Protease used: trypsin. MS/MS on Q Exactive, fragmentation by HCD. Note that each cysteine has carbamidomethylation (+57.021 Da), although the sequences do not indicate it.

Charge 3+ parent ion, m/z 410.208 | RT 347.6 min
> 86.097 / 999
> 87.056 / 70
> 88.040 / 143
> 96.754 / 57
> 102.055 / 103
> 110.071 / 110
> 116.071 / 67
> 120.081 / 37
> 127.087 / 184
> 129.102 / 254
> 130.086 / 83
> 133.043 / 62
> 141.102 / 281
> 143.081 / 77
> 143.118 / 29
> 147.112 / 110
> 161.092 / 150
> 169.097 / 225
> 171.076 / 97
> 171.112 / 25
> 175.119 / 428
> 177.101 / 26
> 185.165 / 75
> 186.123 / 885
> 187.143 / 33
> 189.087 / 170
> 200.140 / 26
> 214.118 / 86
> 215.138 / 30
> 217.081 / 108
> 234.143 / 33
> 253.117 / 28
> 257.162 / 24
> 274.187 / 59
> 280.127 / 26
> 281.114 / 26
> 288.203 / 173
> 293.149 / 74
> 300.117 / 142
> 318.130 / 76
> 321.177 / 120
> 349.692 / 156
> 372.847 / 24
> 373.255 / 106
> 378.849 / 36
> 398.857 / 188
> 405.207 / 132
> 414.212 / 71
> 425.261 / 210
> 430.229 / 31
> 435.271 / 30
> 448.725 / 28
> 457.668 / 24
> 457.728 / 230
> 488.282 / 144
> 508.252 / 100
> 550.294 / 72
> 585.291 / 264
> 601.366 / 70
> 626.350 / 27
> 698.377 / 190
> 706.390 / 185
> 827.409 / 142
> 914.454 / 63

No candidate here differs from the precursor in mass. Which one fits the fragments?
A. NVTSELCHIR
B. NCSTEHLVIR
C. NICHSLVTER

A, which is NVTSELCHIR. Matched b and y ions by option: 12 for A, 2 for B and 2 for C.

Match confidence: 99%
Ion assignments: 175.119 [y1 +R] | 288.203 [y2 +I] | 425.261 [y3 +H] | 585.291 [y4 +C] | 293.149 [y4^2] | 698.377 [y5 +L] | 349.692 [y5^2] | 414.212 [y6^2 +E] | 914.454 [y7 +S] | 457.728 [y7^2] | 508.252 [y8^2 +T] | 214.118 [b2 +NV] | 405.207 [y6-18^2] | 448.725 [y7-18^2] | 87.056 [a1] | 186.123 [a2] | 161.092 [internal TS-28] | 171.076 [internal TS-18] | 189.087 [internal TS] | 217.081 [internal SE] | 300.117 [internal TSE-18] | 318.130 [internal TSE] | 86.097 [Imm-L/I] | 102.055 [Imm-E] | 110.071 [Imm-H] | 133.043 [Imm-C(cam)]
Likely also present: TEKAPVIDVVR, 3+, precursor 409.57. Ions: 274.187 [y2] | 373.255 [y3] | 430.229 [b4] | 488.282 [y4] | 601.366 [y5] | 626.350 [b6]